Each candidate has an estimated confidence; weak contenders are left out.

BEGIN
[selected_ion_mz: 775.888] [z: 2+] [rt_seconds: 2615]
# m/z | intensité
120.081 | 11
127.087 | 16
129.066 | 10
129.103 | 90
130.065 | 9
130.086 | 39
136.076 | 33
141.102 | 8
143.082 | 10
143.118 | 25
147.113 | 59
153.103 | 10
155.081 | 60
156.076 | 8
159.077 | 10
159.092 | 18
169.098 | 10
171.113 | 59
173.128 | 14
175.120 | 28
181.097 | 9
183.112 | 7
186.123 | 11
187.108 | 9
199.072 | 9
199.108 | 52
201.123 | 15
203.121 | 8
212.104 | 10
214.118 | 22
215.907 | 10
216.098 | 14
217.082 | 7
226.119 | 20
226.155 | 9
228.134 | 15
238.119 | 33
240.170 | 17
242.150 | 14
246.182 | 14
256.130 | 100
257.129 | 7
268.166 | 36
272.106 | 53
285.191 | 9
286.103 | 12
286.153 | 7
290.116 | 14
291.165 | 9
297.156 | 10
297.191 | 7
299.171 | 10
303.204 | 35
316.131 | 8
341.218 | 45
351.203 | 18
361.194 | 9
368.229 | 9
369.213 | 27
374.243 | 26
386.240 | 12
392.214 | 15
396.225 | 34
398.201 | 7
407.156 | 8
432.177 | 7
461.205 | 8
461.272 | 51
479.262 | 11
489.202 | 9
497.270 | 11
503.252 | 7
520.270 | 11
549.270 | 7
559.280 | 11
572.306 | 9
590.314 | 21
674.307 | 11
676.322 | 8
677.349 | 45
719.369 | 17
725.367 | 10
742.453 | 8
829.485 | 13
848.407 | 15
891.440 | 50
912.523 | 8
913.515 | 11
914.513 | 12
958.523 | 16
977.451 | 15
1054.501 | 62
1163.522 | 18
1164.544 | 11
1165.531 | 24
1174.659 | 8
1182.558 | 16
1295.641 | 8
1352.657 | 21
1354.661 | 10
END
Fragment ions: 127.09 is internal PG-CO | 129.07 is internal AG | 129.10 is y1-H2O | 130.09 is y1-NH3 | 136.08 is imm Y | 147.11 is y1 | 155.08 is internal PG | 159.08 is internal SA | 169.10 is internal VS-H2O | 171.11 is a2 | 181.10 is b2-H2O | 187.11 is internal VS | 199.07 is internal SE-H2O | 199.11 is b2 | 216.10 is internal SAG | 217.08 is internal SE | 228.13 is a3 | 238.12 is b3-H2O | 242.15 is internal LQ | 246.18 is y2 | 256.13 is b3 | 268.17 is internal PGL | 285.19 is y3-H2O | 299.17 is internal GLQ | 303.20 is y3 | 341.22 is a4 | 351.20 is b4-H2O | 369.21 is b4 | 374.24 is y4 | 396.23 is internal PGLQ | 407.16 is internal QYD | 461.27 is y5 | 479.26 is b5-H2O | 497.27 is b5 | 572.31 is y6-H2O | 590.31 is y6 | 677.35 is y7 | 725.37 is y14(2+) | 891.44 is y9 | 1054.50 is y10 | 1164.54 is y11-H2O | 1165.53 is y11-NH3 | 1182.56 is y11 | 1295.64 is y12 | 1352.66 is y13
Peptide matches: {"TPGLQYDVSESAGVK": "high"}
Formula: C67H107N17O25
Bond coverage: 13 of 14
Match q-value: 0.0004
Measured neutral mass: 1549.761 Da
Peptide ends: one end was not made by the enzyme

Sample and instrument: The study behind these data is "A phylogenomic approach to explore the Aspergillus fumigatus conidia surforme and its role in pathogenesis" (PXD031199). Sample details: material: conidial surface peptides (trypsin shaving); medium: potato dextrose agar. enzyme=trypsin. The instrument was Q Exactive HF.